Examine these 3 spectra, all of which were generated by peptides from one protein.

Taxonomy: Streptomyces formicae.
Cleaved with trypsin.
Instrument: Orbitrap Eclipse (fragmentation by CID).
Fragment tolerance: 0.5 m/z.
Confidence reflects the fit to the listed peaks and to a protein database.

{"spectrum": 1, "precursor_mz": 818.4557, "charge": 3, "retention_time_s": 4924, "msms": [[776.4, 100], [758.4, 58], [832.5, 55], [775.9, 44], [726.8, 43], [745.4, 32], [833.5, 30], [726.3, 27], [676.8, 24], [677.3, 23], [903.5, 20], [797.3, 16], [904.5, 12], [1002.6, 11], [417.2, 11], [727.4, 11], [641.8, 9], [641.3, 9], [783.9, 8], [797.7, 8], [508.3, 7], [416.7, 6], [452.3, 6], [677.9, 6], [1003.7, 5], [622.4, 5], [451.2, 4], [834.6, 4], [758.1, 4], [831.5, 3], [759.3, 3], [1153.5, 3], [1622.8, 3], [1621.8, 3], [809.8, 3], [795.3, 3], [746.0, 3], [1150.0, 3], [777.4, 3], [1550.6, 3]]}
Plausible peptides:
  (+304.21)-EDINYDVGAAVVAPLNGK(+304.21), 99%
Peak assignments: {"y5++": 417.2, "y1": 451.2, "y6++": 452.3, "y2": 508.3, "b9++": 641.8, "b10++": 676.8, "b11++": 726.8, "y13++": 758.4, "b12++": 775.9, "b4": 776.4, "b4 M+1": 777.4, "y5": 832.5, "y5 M+1": 833.5, "y6": 903.5, "y6 M+1": 904.5, "y7": 1002.6, "y7 M+1": 1003.7, "b7": 1153.5, "b12": 1550.6, "b13": 1621.8, "b13 M+1": 1622.8}

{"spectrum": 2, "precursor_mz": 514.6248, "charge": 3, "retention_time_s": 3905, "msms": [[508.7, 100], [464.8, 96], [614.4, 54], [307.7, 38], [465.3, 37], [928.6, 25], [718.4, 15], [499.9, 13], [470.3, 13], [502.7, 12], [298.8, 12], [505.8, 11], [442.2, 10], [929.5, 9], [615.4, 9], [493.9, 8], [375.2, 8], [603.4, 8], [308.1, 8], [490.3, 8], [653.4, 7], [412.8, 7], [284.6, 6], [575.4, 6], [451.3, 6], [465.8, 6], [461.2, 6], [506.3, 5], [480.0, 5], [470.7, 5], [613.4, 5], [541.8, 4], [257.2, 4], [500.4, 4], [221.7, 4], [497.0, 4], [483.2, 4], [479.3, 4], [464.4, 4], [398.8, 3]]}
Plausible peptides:
  (+304.21)-HATPLDLDLSR, 99%
Peak assignments: {"b1++": 221.7, "b2++": 257.2, "b3-H2O++": 298.8, "b3++": 307.7, "y3": 375.2, "b5++": 412.8, "b1": 442.2, "y8++": 464.8, "b6++": 470.3, "y4": 490.3, "y9-H2O++": 506.3, "precursor-H2O+++": 508.7, "y10-H2O++": 541.8, "b8-H2O++": 575.4, "y5": 603.4, "b3": 614.4, "b3 M+1": 615.4, "y6": 718.4, "y8": 928.6, "y8 M+1": 929.5}

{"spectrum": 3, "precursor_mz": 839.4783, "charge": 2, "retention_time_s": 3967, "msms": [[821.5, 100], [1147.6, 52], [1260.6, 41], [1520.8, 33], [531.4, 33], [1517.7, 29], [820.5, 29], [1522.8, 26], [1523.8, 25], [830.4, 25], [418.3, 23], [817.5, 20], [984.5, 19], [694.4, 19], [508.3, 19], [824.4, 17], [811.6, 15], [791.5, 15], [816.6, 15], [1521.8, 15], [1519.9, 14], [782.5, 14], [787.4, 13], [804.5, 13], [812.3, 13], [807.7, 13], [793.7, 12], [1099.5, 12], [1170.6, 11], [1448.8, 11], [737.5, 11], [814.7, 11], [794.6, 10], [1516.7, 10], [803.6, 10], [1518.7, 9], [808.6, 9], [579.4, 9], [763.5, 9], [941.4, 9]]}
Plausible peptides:
  (+304.21)-LIYC(+57.02)SGTAGK(+304.21), 99%
Peak assignments: {"b1": 418.3, "y2": 508.3, "b2": 531.4, "y3": 579.4, "b3": 694.4, "y5": 737.5, "y6": 824.4, "precursor-H2O++": 830.4, "b5": 941.4, "y7": 984.5, "b7": 1099.5, "y8": 1147.6, "b8": 1170.6, "y9": 1260.6}

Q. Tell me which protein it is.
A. Peptidase (KY5_7578c, A0A291QM55).

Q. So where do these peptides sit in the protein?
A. HATPLDLDLSR (57-67), EDINYDVGAAVVAPLNGK (188-205), LIYCSGTAGK (242-251).

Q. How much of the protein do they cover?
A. In residues: 39 of 322, or 12%.